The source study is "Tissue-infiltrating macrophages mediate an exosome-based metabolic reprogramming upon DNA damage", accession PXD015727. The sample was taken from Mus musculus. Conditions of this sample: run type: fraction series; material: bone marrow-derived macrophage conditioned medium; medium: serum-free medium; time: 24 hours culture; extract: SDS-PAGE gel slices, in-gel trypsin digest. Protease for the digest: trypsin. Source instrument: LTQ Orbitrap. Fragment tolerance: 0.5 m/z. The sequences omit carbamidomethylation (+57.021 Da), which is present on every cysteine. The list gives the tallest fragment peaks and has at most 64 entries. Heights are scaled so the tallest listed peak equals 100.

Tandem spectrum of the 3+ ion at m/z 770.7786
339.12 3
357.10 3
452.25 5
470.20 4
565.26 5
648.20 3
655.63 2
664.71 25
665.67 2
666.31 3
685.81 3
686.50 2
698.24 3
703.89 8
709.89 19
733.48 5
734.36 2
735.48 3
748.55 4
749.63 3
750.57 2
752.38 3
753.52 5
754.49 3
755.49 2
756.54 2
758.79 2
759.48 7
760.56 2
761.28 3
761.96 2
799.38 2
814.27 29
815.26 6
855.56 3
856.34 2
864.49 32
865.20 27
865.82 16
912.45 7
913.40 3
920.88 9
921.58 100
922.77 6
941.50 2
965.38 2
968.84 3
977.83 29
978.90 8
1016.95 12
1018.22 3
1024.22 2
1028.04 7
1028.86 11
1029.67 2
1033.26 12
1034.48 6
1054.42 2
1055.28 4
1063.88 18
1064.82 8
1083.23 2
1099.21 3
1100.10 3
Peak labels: 452.25 b_5-H2O; 470.20 b_5; 664.71 y_10++; 753.52 b_8-H2O; 814.27 y_13++; 864.49 y_14++; 920.88 y_15++; 977.83 y_16++; 1028.04 y_17++; 1033.26 b_18++; 1063.88 y_18++; 1099.21 y_19++
Suggested sequence: IAATILTSPDLRKQWLQEVK (confidence 99%)
PTMs: none
Molecular formula: C105H176N28O30
Calculated mass: 2309.3107 Da
Mass error: +1.4 ppm
Intensity explained: 34%
Backbone bonds with an ion: 9 of 19
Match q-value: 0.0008
Protein's organism: Mus musculus
Observed mass: 2309.314 Da
Residues the ladder does not order: S8-D10, L11-E18, V19-K20